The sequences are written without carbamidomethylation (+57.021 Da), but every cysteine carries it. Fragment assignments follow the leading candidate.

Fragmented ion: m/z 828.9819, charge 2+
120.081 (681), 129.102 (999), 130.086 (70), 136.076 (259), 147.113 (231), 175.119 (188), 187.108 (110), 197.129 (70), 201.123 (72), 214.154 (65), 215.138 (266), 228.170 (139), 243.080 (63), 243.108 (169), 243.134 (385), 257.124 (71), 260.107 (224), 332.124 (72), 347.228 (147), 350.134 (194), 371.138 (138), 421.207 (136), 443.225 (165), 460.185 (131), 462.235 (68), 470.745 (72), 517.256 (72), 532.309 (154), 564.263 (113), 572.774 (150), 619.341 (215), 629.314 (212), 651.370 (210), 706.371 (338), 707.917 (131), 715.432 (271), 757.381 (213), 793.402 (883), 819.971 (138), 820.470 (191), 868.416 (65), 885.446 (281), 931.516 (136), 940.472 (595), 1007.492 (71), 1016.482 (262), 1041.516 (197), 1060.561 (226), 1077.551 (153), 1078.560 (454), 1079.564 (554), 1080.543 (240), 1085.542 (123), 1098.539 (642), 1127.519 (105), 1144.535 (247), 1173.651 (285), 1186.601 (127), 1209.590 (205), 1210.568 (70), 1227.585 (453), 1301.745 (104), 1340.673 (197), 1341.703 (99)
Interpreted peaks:
175.119,y1
931.516,y8
1060.561,y9
1173.651,y10
1301.745,y11
651.370,y11(2+)
707.917,y12(2+)
243.134,b2
215.138,a2
819.971,parent-18(2+)
820.470,parent-17(2+)
Top candidate: ELIKLEQEVSLLSR
Posterior probability: 0.90
Not ruled out: -
Calculated monoisotopic mass: 1655.9458 Da
Intensity explained: 16%
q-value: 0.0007
From protein: Calcyclin-binding protein (NEMVEDRAFT_v1g166897, A7S627)
Organism: Nematostella vectensis

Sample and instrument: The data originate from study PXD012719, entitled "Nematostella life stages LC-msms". The sample is from Nematostella vectensis. The proteins underwent trypsin digestion. Setup: Q Exactive, HCD.